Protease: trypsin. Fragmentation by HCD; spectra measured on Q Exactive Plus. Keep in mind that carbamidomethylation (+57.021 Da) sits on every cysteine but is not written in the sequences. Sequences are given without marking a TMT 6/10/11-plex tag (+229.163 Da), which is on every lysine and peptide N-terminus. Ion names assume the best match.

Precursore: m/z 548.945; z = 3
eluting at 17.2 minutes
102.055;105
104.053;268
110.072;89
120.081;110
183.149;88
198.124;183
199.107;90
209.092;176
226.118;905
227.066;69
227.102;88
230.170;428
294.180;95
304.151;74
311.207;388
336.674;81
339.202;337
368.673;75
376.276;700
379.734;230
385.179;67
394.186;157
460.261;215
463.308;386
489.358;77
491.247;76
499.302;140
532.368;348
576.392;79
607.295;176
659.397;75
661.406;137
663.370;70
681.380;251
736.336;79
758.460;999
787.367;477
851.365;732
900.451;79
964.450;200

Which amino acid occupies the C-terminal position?
Lysine [K].

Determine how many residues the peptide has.
10 residues in total.

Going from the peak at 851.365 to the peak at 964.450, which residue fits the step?
For a gap of 113.085, the match is leucine or isoleucine (L/I), with residue mass 113.084.

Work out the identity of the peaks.
immonium E	102.06
immonium M	104.05
whole tag	230.17
y1	376.28
b2	460.26
y2	463.31
b3	607.30
y4-H2O	663.37
y4	681.38
b4	736.34
b5-CH4SO	787.37
b5	851.37
b6-CH4SO	900.45
b6	964.45

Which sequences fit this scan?
TEM(+15.99)EDLMSSK [secure]